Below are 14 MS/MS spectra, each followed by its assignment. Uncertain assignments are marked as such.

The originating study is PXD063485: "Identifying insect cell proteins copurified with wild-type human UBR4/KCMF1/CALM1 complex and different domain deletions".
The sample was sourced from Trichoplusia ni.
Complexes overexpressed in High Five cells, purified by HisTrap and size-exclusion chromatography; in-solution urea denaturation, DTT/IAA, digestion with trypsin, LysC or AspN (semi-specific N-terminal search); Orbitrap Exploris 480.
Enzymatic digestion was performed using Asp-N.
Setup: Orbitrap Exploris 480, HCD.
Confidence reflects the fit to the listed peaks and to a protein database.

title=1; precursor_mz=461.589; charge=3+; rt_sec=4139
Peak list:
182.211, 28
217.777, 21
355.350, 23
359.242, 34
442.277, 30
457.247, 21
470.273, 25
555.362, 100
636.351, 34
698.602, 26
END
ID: DVRVPC[Carbamidomethyl]TPVARL
Chance of being right: 85%
Lower-ranked matches: other (15%)
PTMs: carbamidomethylation on C6
Calculated mass: 1381.7500 Da
Bond coverage: 3 of 11
Taxon: Trichoplusia ni
Residues whose order the peaks leave open: D1-V4, P5-T7, P8-V9, A10-L12
Annotation: y5+ at 555.362, y3+ at 359.242, a4+ at 442.277, b4+ at 470.273, y8++ at 457.247

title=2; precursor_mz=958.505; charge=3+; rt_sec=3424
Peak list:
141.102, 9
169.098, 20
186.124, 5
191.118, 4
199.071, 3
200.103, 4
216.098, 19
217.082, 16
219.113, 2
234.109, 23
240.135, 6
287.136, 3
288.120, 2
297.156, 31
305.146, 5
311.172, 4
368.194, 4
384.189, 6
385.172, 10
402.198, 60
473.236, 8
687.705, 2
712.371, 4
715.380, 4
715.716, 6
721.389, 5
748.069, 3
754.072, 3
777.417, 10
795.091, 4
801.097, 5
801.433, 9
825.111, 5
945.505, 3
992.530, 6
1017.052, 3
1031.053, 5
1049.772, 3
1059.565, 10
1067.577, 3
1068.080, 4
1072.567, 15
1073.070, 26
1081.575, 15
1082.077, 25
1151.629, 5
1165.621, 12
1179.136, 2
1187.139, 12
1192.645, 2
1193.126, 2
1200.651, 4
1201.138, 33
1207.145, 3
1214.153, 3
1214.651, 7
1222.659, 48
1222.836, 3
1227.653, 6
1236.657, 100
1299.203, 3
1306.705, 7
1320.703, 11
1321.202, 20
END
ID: AFMGTLKKDRIREEAAATATPAAAPAQS
Chance of being right: 90%
PTMs: none
Calculated mass: 2872.4865 Da
Bond coverage: 9 of 27
Taxon: Trichoplusia ni
Residues whose order the peaks leave open: A1-F2, M3-D9, R10-A19, P21-A22, Q27-S28
Annotation: b24++ at 1236.657, y4+ at 402.198, b23++ at 1201.138, int. PAQ at 297.156, b20-NH3++ at 1073.070, b20++ M+1 at 1082.077, y2+ at 234.109, b26++ M+1 at 1321.202, int. PA at 169.098, y2-H2O+ at 216.098, y2-NH3+ at 217.082, b20++ at 1081.575, b20-H2O++ at 1072.567, b22++ at 1165.621, b26++ at 1320.703, y4-NH3+ at 385.172, int. PA-CO at 141.102, y5+ at 473.236, y4-H2O+ at 384.189, b24-H2O++ at 1227.653, b9+ at 992.530, int. PAA at 240.135, b19++ at 1031.053, y3+ at 305.146, int. AQ at 200.103, int. APAQ at 368.194, int. PAAA at 311.172, a2+ at 191.118, y8+ at 712.371, y3-H2O+ at 287.136, b2+ at 219.113, y3-NH3+ at 288.120

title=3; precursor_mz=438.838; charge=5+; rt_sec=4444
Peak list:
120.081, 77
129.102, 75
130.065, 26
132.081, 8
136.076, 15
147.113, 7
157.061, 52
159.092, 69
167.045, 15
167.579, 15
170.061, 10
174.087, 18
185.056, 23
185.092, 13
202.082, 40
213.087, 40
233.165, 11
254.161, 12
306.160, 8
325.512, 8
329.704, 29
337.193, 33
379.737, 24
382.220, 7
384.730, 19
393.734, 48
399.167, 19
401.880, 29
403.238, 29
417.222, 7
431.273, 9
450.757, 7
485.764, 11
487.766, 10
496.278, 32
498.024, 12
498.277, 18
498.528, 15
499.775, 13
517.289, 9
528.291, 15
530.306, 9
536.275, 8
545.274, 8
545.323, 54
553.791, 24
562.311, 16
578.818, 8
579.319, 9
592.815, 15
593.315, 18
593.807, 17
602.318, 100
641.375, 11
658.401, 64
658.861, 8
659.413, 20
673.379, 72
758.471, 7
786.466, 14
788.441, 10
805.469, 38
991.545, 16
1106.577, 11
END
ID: SNPRQYKIPDWFLNRQK
Chance of being right: 99%
PTMs: none
Calculated mass: 2189.1494 Da
Bond coverage: 10 of 16
Taxon: Trichoplusia ni
Residues whose order the peaks leave open: S1-N2, P3-R4, Q5-K7, L13-N14, R15-Q16
Annotation: y9++ at 602.318, imm(F) at 120.081, y1-H2O+ at 129.102, int. PRQYK at 673.379, imm(W) at 159.092, y5+ at 658.401, int. PD at 213.087, b2+ at 202.082, y6+ at 805.469, y7++ at 496.278, y5++ at 329.704, y6++ at 403.238, y9+++ at 401.880, y8++ at 553.791, b2-NH3+ at 185.056, int. PDW at 399.167, a2+ at 174.087, y9-H2O++ at 593.315, y9-NH3++ at 593.807, y7+ at 991.545, y4-NH3+ at 528.291, imm(Y) at 136.076, int. PRQYKI at 786.466, int. PD-CO at 185.092, int. PR at 254.161, y8+ at 1106.577, b8-NH3++ at 485.764, y5-NH3+ at 641.375, y7-NH3++ at 487.766, y6-NH3+ at 788.441, y3+ at 431.273, y13+++ at 579.319, y8-NH3++ at 545.274, y10++ at 658.861, y1+ at 147.113, int. PRQ at 382.220

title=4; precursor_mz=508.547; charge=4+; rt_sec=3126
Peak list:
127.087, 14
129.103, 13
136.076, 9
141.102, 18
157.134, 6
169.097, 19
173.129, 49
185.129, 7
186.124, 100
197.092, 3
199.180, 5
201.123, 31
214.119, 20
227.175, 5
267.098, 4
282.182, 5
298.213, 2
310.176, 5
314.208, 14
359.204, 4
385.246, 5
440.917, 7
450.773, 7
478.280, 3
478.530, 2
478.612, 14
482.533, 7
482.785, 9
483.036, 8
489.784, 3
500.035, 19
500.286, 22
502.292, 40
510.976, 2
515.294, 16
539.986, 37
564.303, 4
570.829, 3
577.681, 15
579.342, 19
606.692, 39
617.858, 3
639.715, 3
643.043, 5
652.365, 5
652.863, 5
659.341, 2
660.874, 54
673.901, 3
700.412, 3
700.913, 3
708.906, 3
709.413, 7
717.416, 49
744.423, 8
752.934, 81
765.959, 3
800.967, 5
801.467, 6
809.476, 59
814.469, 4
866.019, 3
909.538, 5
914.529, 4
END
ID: NVSLLALYKEKKERPRS
Chance of being right: 99%
PTMs: none
Calculated mass: 2030.1637 Da
Bond coverage: 11 of 16
Taxon: Trichoplusia ni
Residues whose order the peaks leave open: K11-R14, P15-S17
Annotation: a2+ at 186.124, y12++ at 752.934, y13++ at 809.476, y10++ at 660.874, y11++ at 717.416, int. SL-CO at 173.129, y12+++ at 502.292, y15+++ at 606.692, y13+++ at 539.986, int. SL at 201.123, b2+ at 214.119, y9++ at 579.342, y8++ at 515.294, y14+++ at 577.681, y11+++ at 478.612, int. SLL at 314.208, imm(Y) at 136.076, y12-NH3++ at 744.423, y7++ at 450.773, y10+++ at 440.917, int. LA at 185.129, int. LA-CO at 157.134, y13-NH3++ M+1 at 801.467, int. SLLA at 385.246, y13-NH3++ at 800.967, y15++ at 909.538, int. LL-CO at 199.180, y10-NH3++ M+1 at 652.863, y10-NH3++ at 652.365, int. LL at 227.175, y3+ at 359.204, y14++ at 866.019, y16+++ at 639.715, b2-NH3+ at 197.092, y11-NH3++ at 708.906, y9-NH3++ at 570.829, int. LLA at 298.213

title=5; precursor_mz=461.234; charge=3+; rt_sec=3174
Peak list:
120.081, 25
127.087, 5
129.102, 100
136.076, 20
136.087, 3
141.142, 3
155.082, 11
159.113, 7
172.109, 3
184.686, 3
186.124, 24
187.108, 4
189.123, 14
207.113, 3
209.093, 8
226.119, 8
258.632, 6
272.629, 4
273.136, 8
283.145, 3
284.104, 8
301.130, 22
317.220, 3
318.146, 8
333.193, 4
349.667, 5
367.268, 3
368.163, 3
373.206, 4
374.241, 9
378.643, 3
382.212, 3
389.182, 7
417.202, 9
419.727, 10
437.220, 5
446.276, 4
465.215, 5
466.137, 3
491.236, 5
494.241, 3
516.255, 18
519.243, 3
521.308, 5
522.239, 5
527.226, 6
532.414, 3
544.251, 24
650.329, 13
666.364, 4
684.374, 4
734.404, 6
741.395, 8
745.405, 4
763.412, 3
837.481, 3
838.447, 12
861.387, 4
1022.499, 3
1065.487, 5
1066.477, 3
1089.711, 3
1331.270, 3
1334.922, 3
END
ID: DKYHPGYFGKLG
Chance of being right: 99%
PTMs: none
Calculated mass: 1380.6826 Da
Bond coverage: 7 of 11
Taxon: Trichoplusia ni
Residues whose order the peaks leave open: D1-H4, L11-G12
Annotation: imm(F) at 120.081, b4+ at 544.251, imm(Y) at 136.076, a4+ at 516.255, y2+ at 189.123, int. PGYFGK at 650.329, y8+ at 838.447, y8++ at 419.727, y4+ at 374.241, y7+ at 741.395, b2-H2O+ at 226.119, int. PGY at 318.146, y3++ at 159.113, b3-H2O+ at 389.182, b4-NH3+ at 527.226, y5+ at 521.308, b6++ at 349.667, int. PGYF at 465.215, int. PGYFG at 522.239, b9+ at 1065.487, y6+ at 684.374, int. FGKL at 446.276, int. FGK at 333.193, b4++ at 272.629, b7+ at 861.387, int. GYF at 368.163, y3+ at 317.220

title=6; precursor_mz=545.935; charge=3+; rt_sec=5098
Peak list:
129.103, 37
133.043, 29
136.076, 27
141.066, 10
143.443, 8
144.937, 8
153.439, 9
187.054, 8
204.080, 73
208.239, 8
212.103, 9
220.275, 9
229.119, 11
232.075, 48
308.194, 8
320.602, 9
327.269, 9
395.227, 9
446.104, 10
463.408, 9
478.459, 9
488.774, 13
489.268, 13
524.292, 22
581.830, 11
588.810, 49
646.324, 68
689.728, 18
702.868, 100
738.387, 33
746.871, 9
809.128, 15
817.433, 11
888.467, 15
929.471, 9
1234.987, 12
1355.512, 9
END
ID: C[Carbamidomethyl]ALDEAAAALTRMRS
Chance of being right: 90%
PTMs: carbamidomethylation on C1
Calculated mass: 1634.7869 Da
Bond coverage: 6 of 14
Taxon: Trichoplusia ni
Residues whose order the peaks leave open: A7-S15
Annotation: y13++ at 702.868, a2+ at 204.080, y12++ at 646.324, y11++ at 588.810, b2+ at 232.075, y14++ at 738.387, a1+ at 133.043, y10++ at 524.292, y8-NH3+ at 888.467, y9++ at 488.774, int. LD at 229.119, y7-NH3+ at 817.433

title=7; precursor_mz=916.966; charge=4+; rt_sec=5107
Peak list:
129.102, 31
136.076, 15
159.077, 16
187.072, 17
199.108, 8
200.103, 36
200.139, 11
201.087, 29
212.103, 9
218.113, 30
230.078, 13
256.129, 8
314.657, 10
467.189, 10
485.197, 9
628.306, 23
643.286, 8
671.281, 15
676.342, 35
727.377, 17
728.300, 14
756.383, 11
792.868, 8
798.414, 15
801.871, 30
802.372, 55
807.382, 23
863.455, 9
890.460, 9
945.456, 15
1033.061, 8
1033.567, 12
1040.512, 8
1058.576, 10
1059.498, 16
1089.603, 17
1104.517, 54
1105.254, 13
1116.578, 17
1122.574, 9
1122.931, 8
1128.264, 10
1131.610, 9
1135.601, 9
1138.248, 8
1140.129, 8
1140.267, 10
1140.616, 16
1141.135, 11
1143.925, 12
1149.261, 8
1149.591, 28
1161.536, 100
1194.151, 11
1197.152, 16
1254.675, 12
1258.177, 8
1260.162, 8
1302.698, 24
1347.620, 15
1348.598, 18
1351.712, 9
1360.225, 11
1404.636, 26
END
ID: DAAKNQVAM[Oxidation]NPN[Deamidated]NTIFDAKRLIGRKFEDATVQA with an M+1 precursor
Chance of being right: 45%
Lower-ranked matches: DAAKNQVAM[Oxidation]N[Deamidated]PNNTIFDAKRLIGRKFEDATVQA with an M+1 precursor (25%); DAAKNQVAM[Oxidation]NPNNTIFDAKRLIGRKFEDATVQA with an M+2 precursor (15%); DAAKNQVAM[Oxidation]NPNN[Deamidated]TIFDAKRLIGRKFEDATVQA with an M+1 precursor (5%)
Either deamidation, or the instrument picked a heavier isotope.
Annotation for the first candidate: y2-H2O+ at 200.103, y2+ at 218.113, y2-NH3+ at 201.087, b31+++ at 1149.591, b6+ at 628.306, b30+++ at 1116.578, y19++ at 1089.603, b7+ at 727.377, b2+ at 187.072, y21++ at 1197.152, b10+ at 1059.498, a2+ at 159.077, b9+ at 945.456, b8+ at 798.414, y18++ M+1 at 1033.567, y22++ at 1254.675, y24++ at 1360.225, b6++ at 314.657, y24-NH3++ at 1351.712, y20-NH3++ at 1131.610, y18++ at 1033.061, y20++ at 1140.129

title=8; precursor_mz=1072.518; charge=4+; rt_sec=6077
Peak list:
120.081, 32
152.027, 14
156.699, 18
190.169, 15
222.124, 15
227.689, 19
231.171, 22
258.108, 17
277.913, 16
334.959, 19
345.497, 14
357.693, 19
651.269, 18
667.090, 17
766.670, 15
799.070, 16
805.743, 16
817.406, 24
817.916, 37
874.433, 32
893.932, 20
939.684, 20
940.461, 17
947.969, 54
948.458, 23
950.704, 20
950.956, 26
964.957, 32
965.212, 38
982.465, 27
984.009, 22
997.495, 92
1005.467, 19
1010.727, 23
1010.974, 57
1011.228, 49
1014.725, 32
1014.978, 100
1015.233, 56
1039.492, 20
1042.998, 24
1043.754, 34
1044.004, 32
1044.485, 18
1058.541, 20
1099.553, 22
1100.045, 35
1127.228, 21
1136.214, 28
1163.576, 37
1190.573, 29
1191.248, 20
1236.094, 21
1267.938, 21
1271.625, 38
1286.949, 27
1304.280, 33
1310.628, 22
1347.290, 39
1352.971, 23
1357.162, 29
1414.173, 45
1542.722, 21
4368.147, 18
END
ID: DAVRSGAYGQLFRPDNFVFGQSGAGNN[Deamidated]WAKGHYTEGAELV
Chance of being right: 30%
Lower-ranked matches: DAVRSGAYGQLFRPDNFVFGQSGAGN[Deamidated]NWAKGHYTEGAELV (30%); DAVRSGAYGQLFRPDNFVFGQSGAGNNWAKGHYTEGAELV with an M+1 precursor (10%); DAVRSGAYGQLFRPDNFVFGQ[Deamidated]SGAGNNWAKGHYTEGAELV (10%); other (20%)
Annotation for the first candidate: b18++ at 997.495, b17++ at 947.969, b27++ at 1414.173, b21++ at 1163.576, y39++++ at 1043.754, b16++ at 874.433, imm(F) at 120.081, y39++++ M+1 at 1044.004, b33+++ at 1190.573, b32+++ at 1136.214, b15++ at 817.406, b38+++ at 1352.971, y2+ at 231.171, b20++ at 1099.553, b29++ at 1542.722, b10+ at 1005.467, int. EGA at 258.108

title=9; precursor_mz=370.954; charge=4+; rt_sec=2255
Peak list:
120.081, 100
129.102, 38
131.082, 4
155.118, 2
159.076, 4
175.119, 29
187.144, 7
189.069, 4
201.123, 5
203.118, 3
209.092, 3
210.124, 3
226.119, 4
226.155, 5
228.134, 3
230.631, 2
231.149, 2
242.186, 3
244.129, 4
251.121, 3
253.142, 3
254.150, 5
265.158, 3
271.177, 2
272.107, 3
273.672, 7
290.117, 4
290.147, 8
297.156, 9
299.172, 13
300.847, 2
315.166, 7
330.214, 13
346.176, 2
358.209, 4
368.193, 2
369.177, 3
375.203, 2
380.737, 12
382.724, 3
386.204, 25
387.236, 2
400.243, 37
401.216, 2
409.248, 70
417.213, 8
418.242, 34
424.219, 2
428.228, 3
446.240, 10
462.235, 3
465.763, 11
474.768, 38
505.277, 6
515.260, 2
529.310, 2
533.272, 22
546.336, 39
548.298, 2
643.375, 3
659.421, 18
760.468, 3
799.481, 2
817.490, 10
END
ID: DKAAFMGTLKKDR
Chance of being right: 99%
PTMs: none
Calculated mass: 1479.7868 Da
Bond coverage: 11 of 12
Taxon: Trichoplusia ni
Residues whose order the peaks leave open: D1-K2
Annotation: imm(F) at 120.081, y7++ at 409.248, y4+ at 546.336, y8++ at 474.768, y7-H2O++ at 400.243, y3+ at 418.242, y1+ at 175.119, b4+ at 386.204, b5+ at 533.272, y5+ at 659.421, y5++ at 330.214, y6++ at 380.737, y8-H2O++ at 465.763, y7+ at 817.490, b3-H2O+ at 297.156, y2+ at 290.147, y4++ at 273.672, b3+ at 315.166, a5+ at 505.277, int. GT-CO at 131.082, int. GT at 159.076, int. MGT at 290.117, a4+ at 358.209, b2+ at 244.129, b2-H2O+ at 226.119, int. MG at 189.069, y6+ at 760.468, y4-NH3++ at 265.158, int. LK at 242.186, b4-NH3+ at 369.177, int. MGT-H2O at 272.107, y9++ at 548.298, int. KAA at 271.177, b4-H2O+ at 368.193, y3-NH3+ at 401.216, y4-NH3+ at 529.310, b5-H2O+ at 515.260, y7-H2O+ at 799.481

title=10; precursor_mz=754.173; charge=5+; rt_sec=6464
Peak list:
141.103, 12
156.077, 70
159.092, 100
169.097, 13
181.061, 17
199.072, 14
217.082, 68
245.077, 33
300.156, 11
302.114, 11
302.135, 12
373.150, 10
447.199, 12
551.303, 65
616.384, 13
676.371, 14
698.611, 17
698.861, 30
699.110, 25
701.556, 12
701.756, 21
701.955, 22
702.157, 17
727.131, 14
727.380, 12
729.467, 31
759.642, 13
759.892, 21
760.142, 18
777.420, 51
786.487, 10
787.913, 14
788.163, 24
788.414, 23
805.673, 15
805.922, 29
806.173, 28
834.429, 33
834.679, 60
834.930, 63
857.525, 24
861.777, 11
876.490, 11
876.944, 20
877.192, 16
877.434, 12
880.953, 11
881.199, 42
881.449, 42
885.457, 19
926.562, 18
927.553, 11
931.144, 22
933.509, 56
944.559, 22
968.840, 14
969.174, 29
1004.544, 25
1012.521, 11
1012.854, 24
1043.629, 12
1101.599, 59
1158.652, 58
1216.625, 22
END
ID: DEWDALMLHAFTQRQQLQTARQELSHALYQH with an M+2 precursor
Chance of being right: 80%
Lower-ranked matches: other (20%)
Annotation: imm(W) at 159.092, y1+ at 156.077, a2+ at 217.082, b2+ at 245.077, y24+++ M+1 at 969.174, y25+++ M+1 at 1012.854, y23+++ at 931.144, y22+++ at 885.457, y24+++ at 968.840, y3+ at 447.199, y25+++ at 1012.521, int. DAL at 300.156, y21+++ at 861.777, int. WDA at 373.150

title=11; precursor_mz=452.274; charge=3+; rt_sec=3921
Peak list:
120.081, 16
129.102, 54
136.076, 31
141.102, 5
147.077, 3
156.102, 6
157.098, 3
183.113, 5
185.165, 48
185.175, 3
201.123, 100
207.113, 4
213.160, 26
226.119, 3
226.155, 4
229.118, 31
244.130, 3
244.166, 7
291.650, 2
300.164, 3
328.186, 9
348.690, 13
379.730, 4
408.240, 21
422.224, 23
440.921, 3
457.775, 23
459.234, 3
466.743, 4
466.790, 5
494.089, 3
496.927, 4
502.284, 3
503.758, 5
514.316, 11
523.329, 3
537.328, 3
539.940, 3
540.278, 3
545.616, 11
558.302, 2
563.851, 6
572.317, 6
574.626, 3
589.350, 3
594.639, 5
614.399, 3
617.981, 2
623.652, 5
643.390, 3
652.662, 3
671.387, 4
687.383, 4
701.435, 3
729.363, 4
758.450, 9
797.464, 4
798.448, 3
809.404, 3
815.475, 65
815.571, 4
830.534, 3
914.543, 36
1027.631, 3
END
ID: DIVLVGGSTRIPK
Chance of being right: 50%
Lower-ranked matches: DLVLVGGSTRIPK (50%)
The I/L forms fit the peaks equally well.
Annotation for the first candidate: a2+ at 201.123, y8+ at 815.475, y1-H2O+ at 129.102, int. IV-CO at 185.165, y9+ at 914.543, b2+ at 229.118, int. IV at 213.160, y9++ at 457.775, y8++ at 408.240, y10++ at 514.316, b3+ at 328.186, y7+ at 758.450, y2+ at 244.166, y11++ at 563.851, y8-H2O+ at 797.464, y7++ at 379.730, y2-H2O+ at 226.155, y5+ at 614.399, y6+ at 701.435, y10+ at 1027.631, int. VG at 157.098, y8-NH3+ at 798.448

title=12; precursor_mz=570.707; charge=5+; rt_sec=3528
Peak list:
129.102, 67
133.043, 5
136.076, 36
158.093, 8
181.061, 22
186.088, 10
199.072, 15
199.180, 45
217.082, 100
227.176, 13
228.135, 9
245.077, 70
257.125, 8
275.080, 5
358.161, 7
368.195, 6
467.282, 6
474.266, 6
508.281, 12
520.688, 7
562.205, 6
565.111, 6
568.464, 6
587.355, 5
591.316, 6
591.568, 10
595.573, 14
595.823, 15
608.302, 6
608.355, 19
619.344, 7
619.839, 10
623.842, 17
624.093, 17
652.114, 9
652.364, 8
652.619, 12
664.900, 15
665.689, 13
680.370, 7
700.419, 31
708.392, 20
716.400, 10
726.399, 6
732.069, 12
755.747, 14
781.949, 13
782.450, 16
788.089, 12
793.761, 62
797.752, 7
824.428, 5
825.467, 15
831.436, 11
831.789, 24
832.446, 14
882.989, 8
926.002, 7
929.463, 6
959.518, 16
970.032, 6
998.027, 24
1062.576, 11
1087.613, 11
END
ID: DELINAAKGSSNSYAIKKKDELERVA
Chance of being right: 99%
PTMs: none
Calculated mass: 2848.4931 Da
Bond coverage: 18 of 25
Taxon: Trichoplusia ni
Residues whose order the peaks leave open: D1-E2, G9-S10, S11-N12, K19-D20, E23-A26
Annotation: a2+ at 217.082, b2+ at 245.077, y22+++ at 793.761, int. LI-CO at 199.180, imm(Y) at 136.076, y12++ at 700.419, y18++ at 998.027, y19+++ at 708.392, y10++ at 608.355, y13++ M+1 at 782.450, y8+ at 959.518, y14++ at 825.467, y11++ at 664.900, y21+++ at 755.747, y13++ at 781.949, y18+++ at 665.689, int. LI at 227.176, y20+++ at 732.069, y9+ at 1087.613, int. NA at 186.088, y6+ at 716.400, int. IN at 228.135, int. NA-CO at 158.093, int. NAA at 257.125, y16++ at 926.002, b3+ at 358.161, y4+ at 474.266, y12+++ at 467.282, y5+ at 587.355

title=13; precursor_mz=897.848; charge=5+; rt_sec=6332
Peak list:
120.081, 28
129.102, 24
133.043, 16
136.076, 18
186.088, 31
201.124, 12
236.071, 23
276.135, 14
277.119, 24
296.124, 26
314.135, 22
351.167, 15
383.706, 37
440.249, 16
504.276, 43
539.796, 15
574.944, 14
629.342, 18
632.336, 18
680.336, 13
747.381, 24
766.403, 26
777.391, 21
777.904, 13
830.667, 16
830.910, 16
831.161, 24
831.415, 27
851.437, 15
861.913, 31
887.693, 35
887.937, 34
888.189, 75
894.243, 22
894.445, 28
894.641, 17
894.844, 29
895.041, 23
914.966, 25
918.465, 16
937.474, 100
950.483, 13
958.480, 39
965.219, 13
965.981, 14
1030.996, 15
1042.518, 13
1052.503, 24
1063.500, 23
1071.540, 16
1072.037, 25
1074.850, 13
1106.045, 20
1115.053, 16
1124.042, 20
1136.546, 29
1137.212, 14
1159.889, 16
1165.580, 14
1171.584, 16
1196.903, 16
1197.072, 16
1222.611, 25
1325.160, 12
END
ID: MREIVHLQAGQC[Carbamidomethyl]GNQIGAKFWEIISEEHGIDPTGVYRGTS with an M+1 precursor
Chance of being right: 90%
PTMs: carbamidomethylation on C12
Calculated mass: 4483.1801 Da
Bond coverage: 15 of 39
Taxon: Trichoplusia ni
Residues whose order the peaks leave open: M1-V5, G10-Q11, C12-Q15, G17-K19, F20-E22, I23-E27, P32-S40
Annotation: y9+ at 937.474, b8++ at 504.276, b6++ at 383.706, b15++ at 861.913, precursor-NH3^5 M+3 at 894.844, imm(F) at 120.081, precursor-NH3^5 M+1 at 894.445, int. DPT-H2O at 296.124, b6+ at 766.403, y12+ at 1222.611, y10+ at 1052.503, precursor-NH3^5 at 894.243, int. DPT at 314.135, b5+ at 629.342, imm(Y) at 136.076, b11++ at 632.336, precursor-NH3^5 M+2 at 894.641, b16++ at 918.465, b7++ at 440.249, y21++ at 1197.072, imm(C(cam)) at 133.043, y32+++ at 1159.889, b9++ at 539.796, y11+ at 1165.580, b15+++ at 574.944, y18++ at 965.981, y13++ at 680.336, b27+++ at 1042.518, y24++ at 1325.160

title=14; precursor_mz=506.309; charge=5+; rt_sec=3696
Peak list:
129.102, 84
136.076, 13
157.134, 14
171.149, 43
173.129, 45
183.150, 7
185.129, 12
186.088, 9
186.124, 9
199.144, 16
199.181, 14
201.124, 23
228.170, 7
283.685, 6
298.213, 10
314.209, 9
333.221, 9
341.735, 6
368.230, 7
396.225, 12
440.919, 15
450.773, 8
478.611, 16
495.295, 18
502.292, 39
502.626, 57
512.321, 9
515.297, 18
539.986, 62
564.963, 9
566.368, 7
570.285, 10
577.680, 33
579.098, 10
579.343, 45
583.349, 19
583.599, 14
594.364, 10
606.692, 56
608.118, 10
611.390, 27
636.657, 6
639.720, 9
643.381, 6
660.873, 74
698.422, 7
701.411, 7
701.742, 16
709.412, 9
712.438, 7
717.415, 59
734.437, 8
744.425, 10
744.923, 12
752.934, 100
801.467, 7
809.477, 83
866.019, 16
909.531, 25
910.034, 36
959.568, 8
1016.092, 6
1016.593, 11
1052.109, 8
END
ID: VVKVANVSLLALYKEKKERPRS
Chance of being right: 99%
PTMs: none
Calculated mass: 2526.5010 Da
Bond coverage: 13 of 21
Taxon: Trichoplusia ni
Residues whose order the peaks leave open: K14-E15, K16-S22
Annotation: y12++ at 752.934, y13++ at 809.477, y10++ at 660.873, y13+++ at 539.986, y11++ at 717.415, y12+++ M+1 at 502.626, y15+++ at 606.692, int. SL-CO at 173.129, y9++ at 579.343, a2+ at 171.149, y12+++ at 502.292, y15++ M+1 at 910.034, y14+++ at 577.680, b6+ at 611.390, y15++ at 909.531, int. SL at 201.124, y14++ at 866.019, y11+++ at 478.611, b2+ at 199.144, y18+++ M+1 at 701.742, y10+++ at 440.919, int. LA-CO at 157.134, imm(Y) at 136.076, int. LA at 185.129, y12-NH3++ M+1 at 744.923, y17++ M+1 at 1016.593, b6-NH3+ at 594.364, y12-NH3++ at 744.425, int. LLA at 298.213, int. SLL at 314.209, int. AN at 186.088, y16+++ at 639.720, y7++ at 450.773, y19+++ at 734.437, y18+++ at 701.411, int. VK at 228.170, y17++ at 1016.092